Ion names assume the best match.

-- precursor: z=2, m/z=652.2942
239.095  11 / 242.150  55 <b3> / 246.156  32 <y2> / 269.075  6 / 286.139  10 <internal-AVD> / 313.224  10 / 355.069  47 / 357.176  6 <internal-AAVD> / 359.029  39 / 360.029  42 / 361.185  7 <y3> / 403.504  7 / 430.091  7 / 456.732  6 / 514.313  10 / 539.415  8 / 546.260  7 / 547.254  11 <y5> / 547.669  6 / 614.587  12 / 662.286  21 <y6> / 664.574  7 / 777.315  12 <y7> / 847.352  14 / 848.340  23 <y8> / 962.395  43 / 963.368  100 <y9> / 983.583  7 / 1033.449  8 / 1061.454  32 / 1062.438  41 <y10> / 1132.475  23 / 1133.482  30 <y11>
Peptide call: VAAVDADDGEN[+0.9840]AR (confident)
Molecular formula: C51H82N16O24 | Precursor mass error: +3.9 ppm | Explained intensity: 50% | Source protein: Protocadherin-10 (PCDH10, Q9P2E7) | Position in protein: 603-615

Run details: The biological source of the sample is Homo sapiens. Sample conditions: material: exosomes (extracellular vesicles) from AML blasts; clinical group: acute myeloid leukemia; method: LC-MS/MS, Q Exactive. The peptides result from digestion with trypsin. Fragmented using HCD.